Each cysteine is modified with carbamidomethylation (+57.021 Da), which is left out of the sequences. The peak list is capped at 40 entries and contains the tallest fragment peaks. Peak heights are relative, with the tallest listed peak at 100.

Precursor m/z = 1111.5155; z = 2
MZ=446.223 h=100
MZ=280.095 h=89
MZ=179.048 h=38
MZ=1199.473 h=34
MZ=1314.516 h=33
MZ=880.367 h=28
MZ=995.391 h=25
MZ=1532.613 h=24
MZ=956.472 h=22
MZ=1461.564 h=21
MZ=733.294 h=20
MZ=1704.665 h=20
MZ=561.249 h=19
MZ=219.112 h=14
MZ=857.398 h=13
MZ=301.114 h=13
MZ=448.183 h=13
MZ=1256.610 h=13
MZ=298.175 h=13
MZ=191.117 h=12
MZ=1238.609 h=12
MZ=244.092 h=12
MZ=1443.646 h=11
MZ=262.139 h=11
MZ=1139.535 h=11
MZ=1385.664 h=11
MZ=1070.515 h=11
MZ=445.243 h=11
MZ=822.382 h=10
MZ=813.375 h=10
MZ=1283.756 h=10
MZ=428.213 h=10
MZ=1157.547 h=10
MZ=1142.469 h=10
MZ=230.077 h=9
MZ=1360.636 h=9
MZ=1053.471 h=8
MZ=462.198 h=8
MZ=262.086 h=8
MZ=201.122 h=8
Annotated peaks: 179.048 [y(1)], 280.095 [y(2)], 298.175 [b(3)], 445.243 [b(4)], 857.398 [b(8)], 956.472 [b(9)], 1070.515 [b(10)], 1157.547 [b(11)], 1256.610 [b(12)], 1385.664 [b(13)], 262.086 [y(2)-18], 462.198 [y(4)-18], 1139.535 [b(11)-18], 1238.609 [b(12)-18], 301.114 [int(EGN)]
Match: SPIFGPEEVNSVEGNSVSITC
Probability correct: 99%
Calculated mass: 2221.0209 Da
Error: -2.0 ppm
Matched intensity: 37%
Neutral mass: 2221.016 Da
Termini: one end was not made by the enzyme
Order taken from the database: S1-I3, G5-E8, G14-I19

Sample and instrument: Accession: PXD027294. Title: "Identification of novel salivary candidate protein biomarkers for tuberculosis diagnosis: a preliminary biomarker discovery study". Sample: Homo sapiens. Sample details: material: saliva. Digestion of the proteins employed trypsin. These are HCD spectra acquired on Q Exactive.